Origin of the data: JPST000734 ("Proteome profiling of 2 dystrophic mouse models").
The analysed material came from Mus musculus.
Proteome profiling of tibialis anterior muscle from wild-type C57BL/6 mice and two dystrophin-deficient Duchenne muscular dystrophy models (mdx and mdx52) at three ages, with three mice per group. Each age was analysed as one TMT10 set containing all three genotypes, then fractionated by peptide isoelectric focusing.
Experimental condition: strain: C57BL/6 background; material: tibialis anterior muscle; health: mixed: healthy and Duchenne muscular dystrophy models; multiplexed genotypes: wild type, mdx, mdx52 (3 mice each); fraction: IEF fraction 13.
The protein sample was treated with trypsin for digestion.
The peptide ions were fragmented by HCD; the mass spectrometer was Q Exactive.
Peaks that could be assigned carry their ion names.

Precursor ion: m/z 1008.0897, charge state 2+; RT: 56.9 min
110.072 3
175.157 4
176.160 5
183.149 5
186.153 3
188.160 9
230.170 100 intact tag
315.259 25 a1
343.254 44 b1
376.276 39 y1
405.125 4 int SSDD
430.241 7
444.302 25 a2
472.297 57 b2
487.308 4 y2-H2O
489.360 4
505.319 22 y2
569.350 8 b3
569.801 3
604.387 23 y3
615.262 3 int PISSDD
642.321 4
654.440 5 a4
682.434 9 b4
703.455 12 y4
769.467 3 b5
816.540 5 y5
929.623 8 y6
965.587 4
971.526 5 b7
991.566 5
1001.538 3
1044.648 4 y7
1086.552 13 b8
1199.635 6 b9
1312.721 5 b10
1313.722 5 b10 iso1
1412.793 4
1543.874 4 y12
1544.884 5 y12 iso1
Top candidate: (tmt)-LEPISSDDLLVVEK(tmt) - 99%
Elemental formula: C85[13C]8H157N17[15N]2O29
Calculated monoisotopic mass: 2014.1604 Da
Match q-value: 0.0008
Precursor neutral mass: 2014.165 Da
Residues the ladder does not order: S6-D7